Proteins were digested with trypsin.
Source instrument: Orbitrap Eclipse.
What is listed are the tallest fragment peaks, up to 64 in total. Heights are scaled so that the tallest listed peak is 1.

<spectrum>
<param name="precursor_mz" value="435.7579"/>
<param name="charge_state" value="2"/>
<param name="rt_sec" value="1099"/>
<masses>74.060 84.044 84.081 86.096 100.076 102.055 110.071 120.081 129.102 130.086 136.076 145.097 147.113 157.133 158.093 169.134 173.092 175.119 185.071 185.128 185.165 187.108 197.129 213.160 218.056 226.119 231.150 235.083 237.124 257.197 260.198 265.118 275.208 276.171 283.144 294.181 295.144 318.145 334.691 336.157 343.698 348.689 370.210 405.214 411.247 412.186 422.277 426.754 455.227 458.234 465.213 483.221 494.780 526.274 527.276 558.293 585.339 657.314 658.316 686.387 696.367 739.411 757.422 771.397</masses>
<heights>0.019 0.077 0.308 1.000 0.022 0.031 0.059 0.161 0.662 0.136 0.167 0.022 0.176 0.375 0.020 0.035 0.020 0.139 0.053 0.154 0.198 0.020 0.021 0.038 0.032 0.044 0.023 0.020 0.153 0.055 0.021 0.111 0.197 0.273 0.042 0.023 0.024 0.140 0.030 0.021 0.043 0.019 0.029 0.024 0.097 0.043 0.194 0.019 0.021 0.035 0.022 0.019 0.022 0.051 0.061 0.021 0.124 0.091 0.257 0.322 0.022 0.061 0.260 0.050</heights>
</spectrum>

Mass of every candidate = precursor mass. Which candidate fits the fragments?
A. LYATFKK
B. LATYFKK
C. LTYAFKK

B, i.e. LATYFKK.

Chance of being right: 0.99
Fragment ions:
86.096  imm(L/I)
129.102  y1-H2O
157.133  a2
686.387  y5
84.081  imm(K-NH3)
276.171  int FK
757.422  y6
275.208  y2
422.277  y3
147.113  y1
136.076  imm(Y)
120.081  imm(F)
185.128  b2
237.124  int TY-CO
318.145  int ATY-H2O
130.086  y1-NH3
585.339  y4
265.118  int TY
739.411  y6-H2O
257.197  y2-H2O
343.698  y5++
412.186  int TYF
334.691  y5-H2O++
370.210  y6-H2O++
145.097  int AT-CO
336.157  int ATY
173.092  int AT
426.754  prec-H2O++
483.221  int ATYF
74.060  imm(T)
Probably mixed in: VIMDVHR [z=2] - y1 175.119, b2 213.160, y3 411.247, y4 526.274, b5 558.293, y5 657.314